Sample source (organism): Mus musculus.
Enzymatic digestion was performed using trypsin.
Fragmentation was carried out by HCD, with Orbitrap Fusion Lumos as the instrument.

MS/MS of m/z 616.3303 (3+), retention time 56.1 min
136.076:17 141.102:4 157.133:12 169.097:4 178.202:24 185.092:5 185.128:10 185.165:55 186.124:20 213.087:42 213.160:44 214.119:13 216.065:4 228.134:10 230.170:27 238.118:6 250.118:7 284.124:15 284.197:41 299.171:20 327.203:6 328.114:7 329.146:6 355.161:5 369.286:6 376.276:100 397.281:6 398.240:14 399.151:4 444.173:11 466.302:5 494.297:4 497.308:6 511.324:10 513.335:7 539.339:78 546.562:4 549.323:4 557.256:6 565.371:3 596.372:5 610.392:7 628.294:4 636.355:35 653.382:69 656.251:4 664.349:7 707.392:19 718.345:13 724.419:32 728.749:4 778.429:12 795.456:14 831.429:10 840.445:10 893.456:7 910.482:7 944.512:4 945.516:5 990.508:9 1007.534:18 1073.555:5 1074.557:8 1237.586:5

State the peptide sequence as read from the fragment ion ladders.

Precursor at m/z 616.3303 and 3+, hence neutral mass 1845.969 Da.

From the C-terminus, the y series, with water plus one proton (19.018) as its origin:
y1 376.276: +357.258 = K(+229.16)
y2 539.339: +163.063 = Y
y3 653.382: +114.043 = N
y4 724.419: +71.037 = A
y5 795.456: +71.037 = A
y6 910.482: +115.026 = D
y7 1007.534: +97.052 = P
y9 1237.586: +230.052 = maybe D + D
Step from the final y ion to the whole peptide (MH+): 609.39 = unidentified residues

In the b series, reading runs from the N-terminus and begins at a proton (1.007):
b2 213.160: +212.153 = a gap (could be L/I + V, in either order)
b3 284.197: +71.037 = A
b4 397.281: +113.084 = L/I
b5 511.324: +114.043 = N
b6 610.392: +99.068 = V
b8 840.445: +230.053 = maybe D + D

So far the sequence reads <212.153>ALNV<230.053>PDAANYK[+229.1629], with masses in place of the unread parts. L is written for L/I.

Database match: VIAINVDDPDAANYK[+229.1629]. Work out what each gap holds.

VI accounts for the 212.153 gap (calc. 212.152).
DD accounts for the 230.053 gap (calc. 230.054).
Total: 1845.968 Da calculated, 1845.969 Da from the precursor.

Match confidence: 0.99
Ions assigned:
  136.076 imm. Y
  157.133 internal IA-CO
  185.092 internal DP-CO
  185.128 internal IA
  185.165 a2
  186.124 internal NV-CO
  213.087 internal DP
  213.160 b2
  214.119 internal NV
  228.134 internal IN
  230.170 intact tag
  284.124 internal PDA
  284.197 b3
  299.171 internal AIN
  327.203 internal INV
  328.114 internal DDP
  329.146 internal NVD
  355.161 internal PDAA
  369.286 a4
  376.276 y1
  397.281 b4
  398.240 internal AINV
  399.151 internal DPDA
  444.173 internal NVDD
  494.297 b5-NH3
  511.324 b5
  539.339 y2
  610.392 b6
  636.355 y3-NH3
  653.382 y3
  707.392 y4-NH3
  724.419 y4
  778.429 y5-NH3
  795.456 y5
  840.445 b8
  893.456 y6-NH3
  910.482 y6
  990.508 y7-NH3
  1007.534 y7
  1237.586 y9